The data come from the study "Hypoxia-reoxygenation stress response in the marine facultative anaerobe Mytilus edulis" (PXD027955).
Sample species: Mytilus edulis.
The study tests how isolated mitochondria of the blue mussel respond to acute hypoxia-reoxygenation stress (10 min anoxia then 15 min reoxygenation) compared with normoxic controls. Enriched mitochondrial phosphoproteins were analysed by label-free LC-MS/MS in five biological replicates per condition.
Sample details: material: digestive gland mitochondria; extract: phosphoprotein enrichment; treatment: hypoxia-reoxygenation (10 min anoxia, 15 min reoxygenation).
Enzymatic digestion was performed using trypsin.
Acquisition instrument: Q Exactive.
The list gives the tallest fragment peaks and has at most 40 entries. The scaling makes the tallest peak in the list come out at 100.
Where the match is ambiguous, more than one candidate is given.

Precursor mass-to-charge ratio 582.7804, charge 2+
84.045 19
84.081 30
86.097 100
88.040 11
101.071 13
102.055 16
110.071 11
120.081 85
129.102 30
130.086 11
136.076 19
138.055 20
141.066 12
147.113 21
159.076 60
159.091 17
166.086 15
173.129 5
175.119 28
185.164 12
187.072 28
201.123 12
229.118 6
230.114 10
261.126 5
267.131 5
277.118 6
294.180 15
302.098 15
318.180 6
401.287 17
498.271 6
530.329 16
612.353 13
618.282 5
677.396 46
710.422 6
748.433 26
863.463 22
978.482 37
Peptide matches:
1) DADDAFELIR	0.99
PTMs: none
Molecular formula: C50H77N13O19
Monoisotopic mass: 1163.5459 Da
Matched intensity: 63%
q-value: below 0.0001
Protein match: BPHL (MEDL_25246, A0A8S3RQD6)
Residues: 143-152
Taxon: Mytilus edulis
Observed mass: 1163.546 Da
Order not fixed by the main ion series: D1-A2
Interpreted peaks: 84.045 (imm. E-H2O); 86.097 (imm. L/I); 88.040 (a1); 102.055 (imm. E); 120.081 (imm. F); 159.076 (a2); 175.119 (y1); 187.072 (b2); 277.118 (int. FE); 302.098 (b3); 401.287 (y3); 530.329 (y4); 677.396 (y5); 748.433 (y6); 863.463 (y7); 978.482 (y8)